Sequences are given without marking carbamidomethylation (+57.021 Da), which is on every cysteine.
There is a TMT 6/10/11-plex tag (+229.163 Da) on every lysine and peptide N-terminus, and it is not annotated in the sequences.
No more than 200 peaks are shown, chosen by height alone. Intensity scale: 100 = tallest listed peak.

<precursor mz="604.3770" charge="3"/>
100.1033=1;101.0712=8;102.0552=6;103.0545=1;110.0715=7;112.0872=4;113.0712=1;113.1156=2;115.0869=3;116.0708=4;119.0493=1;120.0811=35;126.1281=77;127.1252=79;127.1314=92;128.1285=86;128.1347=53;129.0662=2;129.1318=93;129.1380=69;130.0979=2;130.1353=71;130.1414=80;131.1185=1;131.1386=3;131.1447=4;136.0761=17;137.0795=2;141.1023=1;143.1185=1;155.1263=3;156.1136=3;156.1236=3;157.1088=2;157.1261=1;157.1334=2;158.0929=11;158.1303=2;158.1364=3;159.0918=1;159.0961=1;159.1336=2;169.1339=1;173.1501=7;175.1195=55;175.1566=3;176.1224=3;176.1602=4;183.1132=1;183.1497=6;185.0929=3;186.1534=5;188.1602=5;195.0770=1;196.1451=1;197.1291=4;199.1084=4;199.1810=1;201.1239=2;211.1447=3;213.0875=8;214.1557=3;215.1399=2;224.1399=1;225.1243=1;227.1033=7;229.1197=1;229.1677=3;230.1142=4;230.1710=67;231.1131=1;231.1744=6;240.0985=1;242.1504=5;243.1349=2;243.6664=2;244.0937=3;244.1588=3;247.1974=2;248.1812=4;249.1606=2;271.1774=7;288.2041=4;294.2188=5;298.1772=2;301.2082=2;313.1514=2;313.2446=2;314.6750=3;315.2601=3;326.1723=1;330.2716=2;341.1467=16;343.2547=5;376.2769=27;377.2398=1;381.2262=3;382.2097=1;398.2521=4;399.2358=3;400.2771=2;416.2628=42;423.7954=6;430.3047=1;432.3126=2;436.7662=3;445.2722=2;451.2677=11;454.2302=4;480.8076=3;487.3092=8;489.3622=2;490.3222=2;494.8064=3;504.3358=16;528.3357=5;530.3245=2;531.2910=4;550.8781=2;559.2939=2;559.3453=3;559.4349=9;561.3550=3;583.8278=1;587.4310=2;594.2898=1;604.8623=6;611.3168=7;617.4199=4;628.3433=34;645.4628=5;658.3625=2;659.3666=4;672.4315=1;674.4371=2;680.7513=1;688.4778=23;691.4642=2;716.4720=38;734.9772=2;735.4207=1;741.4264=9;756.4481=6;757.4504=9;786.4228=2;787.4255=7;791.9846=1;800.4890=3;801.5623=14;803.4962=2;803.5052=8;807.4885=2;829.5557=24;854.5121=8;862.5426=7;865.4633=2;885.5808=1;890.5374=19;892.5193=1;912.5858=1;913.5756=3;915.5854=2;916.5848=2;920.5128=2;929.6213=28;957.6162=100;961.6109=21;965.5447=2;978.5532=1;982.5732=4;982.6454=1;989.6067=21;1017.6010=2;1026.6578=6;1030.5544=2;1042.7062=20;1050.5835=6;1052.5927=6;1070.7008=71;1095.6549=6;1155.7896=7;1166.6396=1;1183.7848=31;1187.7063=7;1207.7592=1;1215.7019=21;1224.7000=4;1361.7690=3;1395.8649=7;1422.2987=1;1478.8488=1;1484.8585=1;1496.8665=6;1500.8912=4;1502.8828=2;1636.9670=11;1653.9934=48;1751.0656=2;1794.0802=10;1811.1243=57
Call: KELQLIPDQLR [99%]
Mods: only the fixed ones; Formula: C76[13C]8H145N19[15N]2O22; Mass error: +0.5 ppm; Matched intensity: 72%; Bonds covered: 10 of 10; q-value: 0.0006; Protein match: Nuclear pore complex protein Nup88 (NUP88, Q99567); Order not fixed by the main ion series: none
Matched peaks: y1 = 175.12; y2 = 288.20; y3 = 416.26; y4 = 531.29; y5 = 628.34; y5(2+) = 314.68; y6 = 741.43; y7 = 854.51; y8 = 982.57; y9 = 1095.65; y10 = 1224.70; b1 = 587.43; b1(2+) = 294.22; b2 = 716.47; b3 = 829.56; b4 = 957.62; b5 = 1070.70; b6 = 1183.78; b8 = 1395.86; y1-H2O = 157.11; y1-NH3 = 158.09; y2-NH3 = 271.18; y3-H2O = 398.25; y3-NH3 = 399.24; y5-NH3 = 611.32; y8-NH3 = 965.54; a1 = 559.43; a2 = 688.48; a3 = 801.56; a4 = 929.62; a5 = 1042.71; a6 = 1155.79; parent = 1811.12; int(IP-CO) = 183.15; int(PD-CO) = 185.09; int(IP) = 211.14; int(PD) = 213.09; int(LQ-CO) = 214.16; int(EL-CO) = 215.14; int(EL-H2O) = 225.12; int(LQ) = 242.15; int(EL) = 243.13; int(DQ) = 244.09; int(IPD) = 326.17; int(PDQ) = 341.15; int(IPDQ) = 454.23; immonium Q = 101.07; immonium E = 102.06; immonium R-NH3 = 112.09; cleaved tag = 230.17; reporter = 126.13; reporter = 127.13; reporter = 127.13; reporter = 128.13; reporter = 128.13; reporter = 129.13; reporter = 129.14; reporter = 130.14; reporter = 130.14; reporter = 131.14; reporter = 131.14; y1 M+1 = 176.12; cleaved tag M+1 = 231.17

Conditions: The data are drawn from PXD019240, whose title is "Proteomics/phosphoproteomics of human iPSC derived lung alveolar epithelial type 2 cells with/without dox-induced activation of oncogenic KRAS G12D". In terms of species, the sample is from Homo sapiens. Sample conditions: strain: iPSC line with NKX2-1 GFP and SFTPC tdTomato reporters; material: iPSC-derived alveolar epithelial type 2 cells; genotype: doxycycline-inducible KRAS G12D in AAVS1; extract: whole proteome; tmt mix: doxycycline vs vehicle. The proteins were cleaved with trypsin. Tandem mass spectra were obtained on Q Exactive HF-X. Where isotope peaks gave a fragment's charge, it was converted to its singly charged m/z.